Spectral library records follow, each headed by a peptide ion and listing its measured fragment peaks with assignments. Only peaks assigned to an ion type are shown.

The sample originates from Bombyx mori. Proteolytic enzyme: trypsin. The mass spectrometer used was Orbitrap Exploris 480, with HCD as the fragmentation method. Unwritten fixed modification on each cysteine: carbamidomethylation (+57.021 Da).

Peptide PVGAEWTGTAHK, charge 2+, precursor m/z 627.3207
147.114 14 y1+
159.093 7 imm(W)
169.135 100 a2+
197.130 29 b2+
228.136 2 int. VGA
254.152 16 b3+
266.163 8 y2-H2O+
284.173 16 y2+
297.194 5 a4+
325.190 9 b4+
355.210 5 y3+
454.237 4 b5+
456.253 2 y4+
513.284 6 y5+
614.329 7 y6+
800.409 5 y7+
912.422 5 y8-NH3+
929.450 2 y8+
1040.495 3 y10-NH3+
1057.519 3 y10+
Confidence in the match: confident, 99%